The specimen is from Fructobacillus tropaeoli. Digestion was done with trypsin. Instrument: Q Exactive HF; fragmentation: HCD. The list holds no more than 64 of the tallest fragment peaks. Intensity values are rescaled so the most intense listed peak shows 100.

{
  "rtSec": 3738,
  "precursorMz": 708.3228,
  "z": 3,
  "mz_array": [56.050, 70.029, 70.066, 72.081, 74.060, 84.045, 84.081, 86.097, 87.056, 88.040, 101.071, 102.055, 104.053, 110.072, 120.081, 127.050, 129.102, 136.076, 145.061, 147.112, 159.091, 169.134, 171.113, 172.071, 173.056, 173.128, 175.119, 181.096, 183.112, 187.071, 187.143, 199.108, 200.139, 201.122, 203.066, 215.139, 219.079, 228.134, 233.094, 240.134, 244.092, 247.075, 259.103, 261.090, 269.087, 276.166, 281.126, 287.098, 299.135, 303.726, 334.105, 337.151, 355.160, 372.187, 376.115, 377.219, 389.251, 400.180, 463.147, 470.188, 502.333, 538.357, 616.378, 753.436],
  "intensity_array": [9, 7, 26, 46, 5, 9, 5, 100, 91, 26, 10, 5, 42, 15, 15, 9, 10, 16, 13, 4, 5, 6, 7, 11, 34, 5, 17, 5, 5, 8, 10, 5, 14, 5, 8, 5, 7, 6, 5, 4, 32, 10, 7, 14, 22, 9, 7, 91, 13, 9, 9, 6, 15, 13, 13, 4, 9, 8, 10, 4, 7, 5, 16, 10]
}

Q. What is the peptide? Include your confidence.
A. {"DGNISDMEMDVYHNLLTR": "99%"}

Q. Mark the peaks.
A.
immonium V 72.081
immonium T 74.060
immonium E-H2O 84.045
immonium L/I 86.097
immonium N 87.056
a1+ 88.040
immonium E 102.055
immonium M 104.053
immonium H 110.072
immonium Y 136.076
a2+ 145.061
int. GN 172.071
b2+ 173.056
int. IS-CO 173.128
y1+ 175.119
int. IS-H2O 183.112
int. LT-CO 187.143
int. NI-CO 200.139
int. IS 201.122
int. SD 203.066
int. LT 215.139
int. DM-CO 219.079
int. NI 228.134
int. ME-CO 233.094
int. DM 247.075
a3+ 259.103
int. ME 261.090
b3-H2O+ 269.087
y2+ 276.166
b3+ 287.098
int. SDM 334.105
a4+ 372.187
int. DME 376.115
y6++ 377.219
y3+ 389.251
b4+ 400.180
int. SDME 463.147
b5-NH3+ 470.188
y4+ 502.333
y5+ 616.378
y6+ 753.436

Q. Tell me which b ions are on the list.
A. b2, b3 and b4.

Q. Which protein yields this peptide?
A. Deoxyadenosine/deoxycytidine kinase (Dck) (FTRO_0022040, A0A3F3HEP2), residues 93 to 110.